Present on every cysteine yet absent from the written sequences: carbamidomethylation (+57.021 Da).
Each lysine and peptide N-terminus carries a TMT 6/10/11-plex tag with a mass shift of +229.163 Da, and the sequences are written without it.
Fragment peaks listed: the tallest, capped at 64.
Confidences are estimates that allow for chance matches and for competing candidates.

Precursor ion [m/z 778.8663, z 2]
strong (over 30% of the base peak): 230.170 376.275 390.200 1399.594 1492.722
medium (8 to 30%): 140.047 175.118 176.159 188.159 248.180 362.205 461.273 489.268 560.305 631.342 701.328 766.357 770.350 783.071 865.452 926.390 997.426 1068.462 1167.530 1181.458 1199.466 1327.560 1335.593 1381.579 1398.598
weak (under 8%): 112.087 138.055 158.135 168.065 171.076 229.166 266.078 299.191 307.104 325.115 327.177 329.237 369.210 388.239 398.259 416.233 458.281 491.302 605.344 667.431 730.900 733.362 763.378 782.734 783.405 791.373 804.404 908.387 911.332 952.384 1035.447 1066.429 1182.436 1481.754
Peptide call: CVAACCN(+0.98)DK 99%
Mods: deamidation on N7
Formula: C56[13C]8H107N15[15N]2O21S3
Monoisotopic mass: 1555.7199 Da
Matched intensity: 50%
Backbone bonds with an ion: 7 of 8
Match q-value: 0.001
From protein: Uncharacterized protein (NEMVEDRAFT_v1g200173, A7RPI9)
Residues: 115-123
Identified fragments: 230.170 (whole tag), 362.205 (a1), 376.275 (y1), 390.200 (b1), 461.273 (a2), 489.268 (b2), 491.302 (y2), 560.305 (b3), 631.342 (b4), 763.378 (a5), 766.357 (y4), 770.350 (precursor-17(2+)), 791.373 (b5), 908.387 (y5-18), 926.390 (y5), 997.426 (y6), 1066.429 (b7), 1068.462 (y7), 1167.530 (y8), 1181.458 (b8)

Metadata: Sample: Nematostella vectensis. Sample conditions: material: decellularized mesoglea (extracellular matrix). For digestion, trypsin was used. Measurements were performed with Q Exactive as the instrument.